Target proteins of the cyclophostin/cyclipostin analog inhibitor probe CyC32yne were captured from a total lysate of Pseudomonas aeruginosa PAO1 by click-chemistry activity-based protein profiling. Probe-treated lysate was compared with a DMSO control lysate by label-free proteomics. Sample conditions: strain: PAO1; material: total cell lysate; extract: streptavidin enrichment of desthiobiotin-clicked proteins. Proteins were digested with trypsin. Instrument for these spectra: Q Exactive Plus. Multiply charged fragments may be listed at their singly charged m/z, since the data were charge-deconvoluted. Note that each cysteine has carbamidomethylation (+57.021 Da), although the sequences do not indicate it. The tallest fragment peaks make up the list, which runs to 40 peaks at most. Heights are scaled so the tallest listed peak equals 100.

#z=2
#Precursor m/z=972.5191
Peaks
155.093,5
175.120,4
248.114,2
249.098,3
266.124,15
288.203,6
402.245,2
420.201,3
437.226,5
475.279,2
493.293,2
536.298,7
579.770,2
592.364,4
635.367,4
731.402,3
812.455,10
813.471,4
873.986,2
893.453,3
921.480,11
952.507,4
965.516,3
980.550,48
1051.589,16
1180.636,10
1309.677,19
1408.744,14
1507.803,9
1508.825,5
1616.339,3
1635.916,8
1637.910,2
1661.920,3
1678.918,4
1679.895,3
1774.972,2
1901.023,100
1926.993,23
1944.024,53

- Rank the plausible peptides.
  HQK[Carbamyl]VVEEAPAPGLGAELR
Confidence: good, 90%

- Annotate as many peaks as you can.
  p: 1944.024
y(10): 980.550
y(13): 1309.677
y(11): 1051.589
b(2): 266.124
y(14): 1408.744
y(8): 812.455
y(12): 1180.636
y(15): 1507.803
b(4): 536.298
y(2): 288.203
b(3): 437.226
y(16): 1678.918
b(5): 635.367
y(1): 175.120
b(2)-NH3: 249.098
b(3)-NH3: 420.201
b(7): 893.453
b(2)-H2O: 248.114

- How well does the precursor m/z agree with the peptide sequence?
  Calculation gives m/z 972.5185, hence an error of +0.6 ppm.

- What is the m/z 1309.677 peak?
  m/z 1309.677 corresponds to y(13), i.e. the last 13 residues (EEAPAPGLGAELR), charge 1+.

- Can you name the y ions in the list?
  y1, y2, y8, y10, y11, y12, y13, y14, y15 and y16.